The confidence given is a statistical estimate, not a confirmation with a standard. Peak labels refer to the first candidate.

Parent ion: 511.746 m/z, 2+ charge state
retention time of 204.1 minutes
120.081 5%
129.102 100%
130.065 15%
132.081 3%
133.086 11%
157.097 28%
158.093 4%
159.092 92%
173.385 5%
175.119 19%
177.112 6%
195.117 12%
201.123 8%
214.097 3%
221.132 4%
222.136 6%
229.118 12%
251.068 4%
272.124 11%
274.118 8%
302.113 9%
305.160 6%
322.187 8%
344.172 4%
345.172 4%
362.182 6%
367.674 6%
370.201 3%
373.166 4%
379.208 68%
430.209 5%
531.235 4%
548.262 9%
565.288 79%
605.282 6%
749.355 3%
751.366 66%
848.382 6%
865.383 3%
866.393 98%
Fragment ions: y1 +R 175.119; y2 +F 322.187; y3 +G 379.208; y4 +W 565.288; y5 +W 751.366; y6 +D 866.393; b1 +(+43.01)-I 157.097; b2 +D 272.124; y1-NH3 158.093; y2-NH3 305.160; y3-NH3 362.182; y4-NH3 548.262; y5-NH3++ 367.674; a1 129.102; a3 430.209; int. DW-CO 274.118; int. DW 302.113; int. WW-CO 345.172; int. WW 373.166; imm. F 120.081; imm. W 159.092
Assignment: (+43.01)-IDWWGFR
Probability correct: 0.90
Modified residues: carbamylation on the N-terminus
Monoisotopic mass: 1021.4770 Da
Share of listed intensity explained: 84%
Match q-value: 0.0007
Stretches of unproven order: none

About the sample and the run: Recorded for this sample: organism: human gut microbiota; material: fecal microbes (stool). Digestion was done with trypsin. Instrument: Orbitrap Fusion (fragmentation by HCD).